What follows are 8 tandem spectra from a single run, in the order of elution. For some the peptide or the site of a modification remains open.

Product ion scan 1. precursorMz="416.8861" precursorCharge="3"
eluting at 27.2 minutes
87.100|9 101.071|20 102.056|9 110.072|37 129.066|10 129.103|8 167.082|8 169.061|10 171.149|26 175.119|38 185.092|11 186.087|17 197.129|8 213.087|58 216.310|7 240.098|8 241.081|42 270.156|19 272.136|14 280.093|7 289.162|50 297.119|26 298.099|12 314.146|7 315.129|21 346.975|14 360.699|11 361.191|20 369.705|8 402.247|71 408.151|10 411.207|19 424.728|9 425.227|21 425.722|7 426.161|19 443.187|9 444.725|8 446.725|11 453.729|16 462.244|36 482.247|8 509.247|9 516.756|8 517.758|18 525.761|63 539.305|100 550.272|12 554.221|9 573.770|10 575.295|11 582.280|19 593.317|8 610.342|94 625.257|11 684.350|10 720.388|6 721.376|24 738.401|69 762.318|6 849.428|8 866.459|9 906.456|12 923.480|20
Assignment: ITE(-18.01)GQQAHINR (prob. 0.70) or IT(-18.01)EGQQAHINR (prob. 0.20)
The doubt is over which residue is modified.
Peak identities for the leading candidate: imm Q 101.07 | imm H 110.07 | internal E(-18.01)G 169.06 | y1 175.12 | internal TE(-18.01)-CO 185.09 | internal GQ 186.09 | b2-H2O 197.13 | internal TE(-18.01) 213.09 | y4++ 270.16 | y2-NH3 272.14 | y2 289.16 | internal E(-18.01)GQ 297.12 | internal GQQ 314.15 | y6-NH3++ 361.19 | y6++ 369.71 | y3 402.25 | prec-NH3+++ 411.21 | y8-NH3++ 453.73 | y8++ 462.24 | y9-NH3++ 509.25 | y9++ 517.76 | y4 539.31 | y5-NH3 593.32 | y5 610.34 | y6-NH3 721.38 | y6 738.40 | y7-NH3 849.43 | y7 866.46 | y8-NH3 906.46 | y8 923.48

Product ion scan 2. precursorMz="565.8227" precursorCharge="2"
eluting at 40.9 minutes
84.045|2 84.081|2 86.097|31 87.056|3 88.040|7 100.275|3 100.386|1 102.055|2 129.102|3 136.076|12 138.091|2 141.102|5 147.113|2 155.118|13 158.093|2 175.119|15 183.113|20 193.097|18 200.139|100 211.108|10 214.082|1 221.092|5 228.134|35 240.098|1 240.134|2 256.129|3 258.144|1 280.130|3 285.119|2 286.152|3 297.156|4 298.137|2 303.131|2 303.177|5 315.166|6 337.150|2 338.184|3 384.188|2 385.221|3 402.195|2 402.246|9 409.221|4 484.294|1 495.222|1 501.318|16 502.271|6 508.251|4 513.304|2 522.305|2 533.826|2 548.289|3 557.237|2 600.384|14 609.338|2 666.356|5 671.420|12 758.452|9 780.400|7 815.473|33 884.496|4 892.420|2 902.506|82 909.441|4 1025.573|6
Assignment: NLSGSAVVVQR isolated at M+1 (prob. 0.99)
Explained intensity: 71%
Backbone bonds with an ion: 9 of 10
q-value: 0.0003
Peak identities: imm Q-NH3 84.05 | imm L/I 86.10 | a1 87.06 | y1-NH3 158.09 | y1 175.12 | a2 200.14 | b2-NH3 211.11 | b2 228.13 | internal LSG-H2O 240.13 | internal LSG 258.14 | y2-NH3 286.15 | b3-H2O 297.16 | b3-NH3 298.14 | internal SGSA 303.13 | y2 303.18 | b3 315.17 | y3-NH3 385.22 | y3 402.25 | y4 501.32 | y5 600.38 | y6 671.42 | y7 758.45 | y8 815.47 | y9-H2O 884.50 | y9 902.51

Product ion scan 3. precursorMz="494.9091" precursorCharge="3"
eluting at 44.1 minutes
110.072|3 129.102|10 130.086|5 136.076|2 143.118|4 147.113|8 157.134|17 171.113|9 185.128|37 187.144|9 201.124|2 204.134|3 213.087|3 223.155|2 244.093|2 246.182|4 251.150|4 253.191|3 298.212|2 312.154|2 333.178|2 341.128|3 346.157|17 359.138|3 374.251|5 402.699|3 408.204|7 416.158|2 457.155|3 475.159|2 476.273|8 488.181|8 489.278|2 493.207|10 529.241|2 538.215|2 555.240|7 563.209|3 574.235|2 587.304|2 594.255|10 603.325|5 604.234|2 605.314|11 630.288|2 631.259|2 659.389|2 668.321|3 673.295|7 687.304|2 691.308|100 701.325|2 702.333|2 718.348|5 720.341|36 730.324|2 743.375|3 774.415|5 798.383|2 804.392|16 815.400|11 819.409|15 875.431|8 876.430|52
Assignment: DLT(-18.01)DQIPDNDARK (prob. 0.15) or DLTD(-18.01)QIPDNDARK (prob. 0.10) or D(-18.01)LTDQIPDNDARK (prob. 0.10)
The doubt is over which residue is modified.
Peak identities for the leading candidate: y1-H2O 129.10 | y1-NH3 130.09 | y1 147.11 | a2 201.12 | b3 312.15 | y3 374.25 | y7++ 408.20 | y4 489.28 | b5-NH3 538.22 | b5 555.24 | y5 603.33 | b6 668.32 | y6-NH3 701.33 | y6 718.35 | y7 815.40

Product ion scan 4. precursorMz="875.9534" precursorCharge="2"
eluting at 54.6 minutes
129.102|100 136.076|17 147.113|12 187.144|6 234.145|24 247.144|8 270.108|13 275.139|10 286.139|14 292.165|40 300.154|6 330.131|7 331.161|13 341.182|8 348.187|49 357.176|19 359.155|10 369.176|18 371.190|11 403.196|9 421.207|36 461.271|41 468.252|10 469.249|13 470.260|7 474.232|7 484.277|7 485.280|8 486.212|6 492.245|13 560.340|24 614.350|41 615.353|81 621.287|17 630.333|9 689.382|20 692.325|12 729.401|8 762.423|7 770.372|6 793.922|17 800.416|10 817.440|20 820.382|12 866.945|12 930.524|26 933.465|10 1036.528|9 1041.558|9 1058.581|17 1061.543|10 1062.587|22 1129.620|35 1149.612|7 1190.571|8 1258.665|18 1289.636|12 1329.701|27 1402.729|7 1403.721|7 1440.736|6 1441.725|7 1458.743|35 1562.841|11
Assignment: YKEAEAQLQEVINSK isolated at M+1 (prob. 0.99)
Explained intensity: 70%
Backbone bonds with an ion: 14 of 14
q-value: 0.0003
Peak identities: y1-H2O 129.10 | imm Y 136.08 | y1 147.11 | y2 234.15 | b2-NH3 275.14 | b2 292.17 | internal EAE 330.13 | y3-NH3 331.16 | y3 348.19 | internal QEV 357.18 | internal LQE 371.19 | b3-H2O 403.20 | b3 421.21 | y4 461.27 | internal LQEV 470.26 | b4-H2O 474.23 | b4 492.25 | y5 560.34 | b5 621.29 | y6 689.38 | b6 692.33 | y14++ 793.92 | y7-NH3 800.42 | y7 817.44 | b7 820.38 | prec-NH3++ 866.95 | y8 930.52 | b8 933.47 | y9-NH3 1041.56 | y9 1058.58 | y10 1129.62 | b10 1190.57 | y11 1258.67 | b11 1289.64 | y12 1329.70 | b12 1402.73 | b12 iso1 1403.72 | y13-H2O 1440.74 | y13-NH3 1441.73 | y13 1458.74

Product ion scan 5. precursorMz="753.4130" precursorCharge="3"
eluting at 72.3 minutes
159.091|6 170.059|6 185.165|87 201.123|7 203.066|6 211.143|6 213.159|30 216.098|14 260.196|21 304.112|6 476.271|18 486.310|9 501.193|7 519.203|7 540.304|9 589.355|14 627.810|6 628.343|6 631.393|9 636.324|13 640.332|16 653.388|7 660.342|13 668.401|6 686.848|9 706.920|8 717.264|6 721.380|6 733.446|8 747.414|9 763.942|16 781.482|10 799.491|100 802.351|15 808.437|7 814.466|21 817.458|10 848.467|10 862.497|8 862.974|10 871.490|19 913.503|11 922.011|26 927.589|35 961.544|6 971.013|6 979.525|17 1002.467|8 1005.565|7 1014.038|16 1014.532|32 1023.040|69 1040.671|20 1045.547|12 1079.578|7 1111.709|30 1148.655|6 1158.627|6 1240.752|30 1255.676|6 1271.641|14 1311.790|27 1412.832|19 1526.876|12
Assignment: VLSDTNTNTAEALKPILSEIK isolated at M+1 (prob. 0.99)
Explained intensity: 75%
Backbone bonds with an ion: 17 of 20
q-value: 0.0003
Peak identities: a2 185.17 | internal LS 201.12 | internal SD 203.07 | internal PI 211.14 | b2 213.16 | internal TN 216.10 | y2 260.20 | internal SDT 304.11 | y4 476.27 | internal PILSE 540.30 | y5 589.36 | internal PILSEI 653.39 | y13++ 706.92 | y14++ 763.94 | y7-H2O 781.48 | y7 799.49 | y15++ 814.47 | y16-NH3++ 862.97 | y16++ 871.49 | y17-NH3++ 913.50 | y17++ 922.01 | y8 927.59 | y18-NH3++ 971.01 | y18++ 979.53 | y19-H2O++ 1014.04 | y19-NH3++ 1014.53 | y19++ 1023.04 | y9 1040.67 | y20++ 1079.58 | y10 1111.71 | y11 1240.75 | y12 1311.79 | y13 1412.83 | y14 1526.88

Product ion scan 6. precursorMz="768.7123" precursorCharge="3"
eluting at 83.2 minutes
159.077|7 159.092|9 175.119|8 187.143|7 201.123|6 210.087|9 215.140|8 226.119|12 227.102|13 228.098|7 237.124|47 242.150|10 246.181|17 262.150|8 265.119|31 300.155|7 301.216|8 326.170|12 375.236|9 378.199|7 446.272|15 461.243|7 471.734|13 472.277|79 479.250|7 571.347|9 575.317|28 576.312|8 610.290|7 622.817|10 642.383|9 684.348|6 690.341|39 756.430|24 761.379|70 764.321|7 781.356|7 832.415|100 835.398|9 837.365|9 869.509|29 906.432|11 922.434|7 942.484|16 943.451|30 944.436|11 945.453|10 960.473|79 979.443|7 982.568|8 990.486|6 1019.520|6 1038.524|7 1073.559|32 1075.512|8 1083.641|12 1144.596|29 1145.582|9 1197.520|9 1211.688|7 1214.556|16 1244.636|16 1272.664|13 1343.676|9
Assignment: TYLTM(+15.99)GNYAQALQAADEALSR isolated at M+1 (prob. 0.85)
Explained intensity: 55%
Backbone bonds with an ion: 15 of 20
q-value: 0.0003
Peak identities: y1 175.12 | internal LT-CO 187.14 | internal LS 201.12 | internal LT 215.14 | a2 237.12 | internal LQ 242.15 | y2 262.15 | b2 265.12 | y3 375.24 | b3 378.20 | y4 446.27 | b4-H2O 461.24 | y9-H2O++ 471.73 | b4 479.25 | y5 575.32 | y6 690.34 | y7 761.38 | y8 832.42 | y9-NH3 943.45 | y9 960.47 | y10 1073.56 | y11 1144.60 | y12 1272.66

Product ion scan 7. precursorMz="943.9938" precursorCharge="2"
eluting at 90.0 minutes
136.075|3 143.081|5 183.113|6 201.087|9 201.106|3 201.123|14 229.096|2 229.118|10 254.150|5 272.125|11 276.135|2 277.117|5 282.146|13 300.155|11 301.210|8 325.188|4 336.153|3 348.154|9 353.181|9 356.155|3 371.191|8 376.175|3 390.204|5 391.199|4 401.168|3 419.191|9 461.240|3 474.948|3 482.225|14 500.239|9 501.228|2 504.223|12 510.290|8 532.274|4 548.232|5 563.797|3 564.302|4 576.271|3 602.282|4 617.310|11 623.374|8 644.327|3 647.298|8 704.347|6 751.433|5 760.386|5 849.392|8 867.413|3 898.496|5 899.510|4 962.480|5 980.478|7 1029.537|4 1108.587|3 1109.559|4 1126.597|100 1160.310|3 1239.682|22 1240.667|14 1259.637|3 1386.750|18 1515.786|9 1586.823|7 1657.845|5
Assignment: EVAAEFLPMFQLSYLK isolated at M+1 (prob. 0.99)
Explained intensity: 76%
Backbone bonds with an ion: 11 of 15
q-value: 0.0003
Peak identities: imm Y 136.08 | internal AA 143.08 | internal AE 201.09 | a2 201.12 | b2 229.12 | internal AAE 272.13 | internal FQ 276.14 | internal EF 277.12 | b3-H2O 282.15 | b3 300.16 | internal AEF 348.15 | b4-H2O 353.18 | b4 371.19 | internal EFL 390.20 | internal AAEF 419.19 | internal AEFL 461.24 | b5-H2O 482.23 | b5 500.24 | internal PMFQ 504.22 | y4 510.29 | y9++ 563.80 | y9++ iso1 564.30 | internal PMFQL 617.31 | y5 623.37 | b6 647.30 | y6 751.43 | b7 760.39 | y7 898.50 | y8 1029.54 | y9-H2O 1108.59 | y9-NH3 1109.56 | y9 1126.60 | y10 1239.68 | y11 1386.75 | y12 1515.79 | y13 1586.82 | y14 1657.85

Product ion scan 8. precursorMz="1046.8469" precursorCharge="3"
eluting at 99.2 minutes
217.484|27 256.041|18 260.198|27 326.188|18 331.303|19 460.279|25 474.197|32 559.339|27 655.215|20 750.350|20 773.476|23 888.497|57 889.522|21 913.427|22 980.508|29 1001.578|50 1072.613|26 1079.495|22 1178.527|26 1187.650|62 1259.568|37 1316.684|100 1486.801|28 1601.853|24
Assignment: GLSTAVGDEGGYAPNFDGIEDALDTIVEAIK isolated at M+1 (prob. 0.90)
Explained intensity: 71%
Backbone bonds with an ion: 12 of 30
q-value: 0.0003
Peak identities: y2 260.20 | y4 460.28 | internal PNFD 474.20 | y5 559.34 | y7 773.48 | y8 888.50 | y18++ 980.51 | y9 1001.58 | y10 1072.61 | b13 1178.53 | y11 1187.65 | y12 1316.68 | y14 1486.80 | y15 1601.85

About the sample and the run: The sample analysed here came from Segatella baroniae B14. Experimental condition: strain: B14; material: cells; medium: M2-B. The protein sample was treated with trypsin for digestion. Instrument = Q Exactive HF; fragmentation = HCD.